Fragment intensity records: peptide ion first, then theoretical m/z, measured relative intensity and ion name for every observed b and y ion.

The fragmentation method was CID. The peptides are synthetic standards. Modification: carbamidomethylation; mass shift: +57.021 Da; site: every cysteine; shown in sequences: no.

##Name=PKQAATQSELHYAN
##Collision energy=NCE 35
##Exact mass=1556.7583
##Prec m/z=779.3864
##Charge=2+
Ion m/z,RA,assignment
354.214,74,b3
367.161,37,y3
425.251,37,b4
471.238,12,b9^2+
496.288,49,b5
504.220,111,y4
527.780,25,b10^2+
531.746,12,y9^2+
596.309,148,b11^2+
597.336,86,b6
602.783,12,y11^2+
617.304,74,y5
666.813,62,y12^2+
677.841,395,b12^2+
713.360,1000,b13^2+
725.394,185,b7
730.860,99,y13^2+
746.347,62,y6
812.426,37,b8
833.379,99,y7
941.469,86,b9
961.437,37,y8
1054.553,111,b10
1062.485,99,y9
1133.522,49,y10
1191.612,148,b11
1204.559,74,y11
1332.618,62,y12

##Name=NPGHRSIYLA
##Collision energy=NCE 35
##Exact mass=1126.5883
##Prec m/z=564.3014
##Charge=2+
Ion m/z,RA,assignment
203.139,30,y2
212.103,20,b2
269.124,10,b3
325.162,10,b6^2+
366.202,40,y3
381.704,60,b7^2+
406.183,50,b4
430.243,30,y7^2+
458.754,170,y8^2+
463.236,620,b8^2+
479.286,10,y4
507.280,320,y9^2+
519.778,1000,b9^2+
649.316,40,b6
722.420,80,y6
762.401,150,b7
859.478,100,y7
916.500,60,y8
925.464,100,b8

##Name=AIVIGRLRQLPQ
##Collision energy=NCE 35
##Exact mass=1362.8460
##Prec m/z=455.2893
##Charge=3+
Ion m/z,RA,assignment
185.128,60,b2
244.129,20,y2
284.197,20,b3
397.281,10,b4
440.298,10,b8^2+
484.293,40,y8^2+
485.272,30,y4
540.835,90,y9^2+
560.869,60,b10^2+
590.370,1000,y10^2+

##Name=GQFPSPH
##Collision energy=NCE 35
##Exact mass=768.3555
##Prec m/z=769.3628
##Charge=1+
Ion m/z,RA,assignment
253.130,480,y2
333.156,70,b3
340.162,30,y3
430.208,40,b4
437.214,1000,y4
517.241,40,b5
584.283,540,y5
614.293,100,b6